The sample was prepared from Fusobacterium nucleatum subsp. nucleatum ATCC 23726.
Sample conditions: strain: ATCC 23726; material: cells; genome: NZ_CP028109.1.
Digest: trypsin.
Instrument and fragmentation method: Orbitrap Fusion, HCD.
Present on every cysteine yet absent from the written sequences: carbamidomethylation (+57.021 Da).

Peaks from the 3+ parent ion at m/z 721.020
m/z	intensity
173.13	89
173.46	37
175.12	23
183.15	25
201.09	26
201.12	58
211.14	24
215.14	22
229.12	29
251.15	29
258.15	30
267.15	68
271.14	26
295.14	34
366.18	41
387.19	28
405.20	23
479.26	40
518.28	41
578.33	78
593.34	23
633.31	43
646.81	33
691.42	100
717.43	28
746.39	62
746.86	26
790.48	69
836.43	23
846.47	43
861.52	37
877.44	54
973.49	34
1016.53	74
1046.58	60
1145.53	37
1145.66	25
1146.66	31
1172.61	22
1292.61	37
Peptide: DYRLTLDYQEDLDLFNK
Reliability: low, 60%
Neutral mass: 2160.038 Da
Ion assignments:
- 877.44: b7
Probably co-isolated: LHDIVLVAEGVGNVLDIEEK (3+), giving b2 251.15, b3 366.18, y3 405.20, b4 479.26, y4 518.28, b5 578.33, y5 633.31, b6 691.42, y6 746.39, b7 790.48, b8 861.52, y9 1016.53, b11 1146.66, y11 1172.61